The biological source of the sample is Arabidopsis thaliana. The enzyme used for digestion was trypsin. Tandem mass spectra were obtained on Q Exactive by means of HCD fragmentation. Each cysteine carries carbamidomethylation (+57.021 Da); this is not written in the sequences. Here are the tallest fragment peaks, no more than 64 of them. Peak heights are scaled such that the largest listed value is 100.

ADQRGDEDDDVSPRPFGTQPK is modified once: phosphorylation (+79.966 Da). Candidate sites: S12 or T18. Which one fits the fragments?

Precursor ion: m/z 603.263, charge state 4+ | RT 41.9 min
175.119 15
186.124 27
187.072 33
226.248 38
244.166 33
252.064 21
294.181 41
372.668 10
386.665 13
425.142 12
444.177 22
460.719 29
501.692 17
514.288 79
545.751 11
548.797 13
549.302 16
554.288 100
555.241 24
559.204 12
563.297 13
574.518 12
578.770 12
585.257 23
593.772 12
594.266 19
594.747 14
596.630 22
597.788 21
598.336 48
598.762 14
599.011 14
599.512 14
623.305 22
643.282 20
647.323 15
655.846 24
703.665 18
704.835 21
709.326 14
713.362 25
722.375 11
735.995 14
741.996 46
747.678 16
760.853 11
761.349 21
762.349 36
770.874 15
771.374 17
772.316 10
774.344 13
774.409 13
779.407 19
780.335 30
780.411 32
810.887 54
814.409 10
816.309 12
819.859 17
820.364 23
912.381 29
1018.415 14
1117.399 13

The fragment evidence, y9²⁺ at 514.288 and y7 at 774.409, agrees with S12 but not with T18. ADQRGDEDDDVS[Phospho]PRPFGTQPK, with S12 as the site.

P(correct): 98%
Assignments: 187.07 (b2) | 244.17 (y2) | 386.67 (b7²⁺) | 444.18 (b8²⁺) | 501.69 (b9²⁺) | 514.29 (y9²⁺) | 548.80 (y10-H3PO4²⁺) | 549.30 (y10-H3PO4²⁺ 13C) | 559.20 (b10²⁺) | 578.77 (prec-H3PO4⁴⁺) | 597.79 (y10²⁺) | 598.34 (y11-H3PO4²⁺) | 598.76 (prec-H2O⁴⁺) | 599.01 (prec-NH3⁴⁺) | 643.28 (b6) | 647.32 (y11²⁺) | 655.85 (y12-H3PO4²⁺) | 704.84 (y12²⁺) | 713.36 (y13-H3PO4²⁺) | 742.00 (y19³⁺) | 762.35 (y13²⁺) | 770.87 (y14-H3PO4²⁺) | 771.37 (y14-H3PO4²⁺ 13C) | 772.32 (b7) | 774.41 (y7) | 780.34 (y20³⁺) | 819.86 (y14²⁺) | 820.36 (y14²⁺ 13C) | 1117.40 (b10)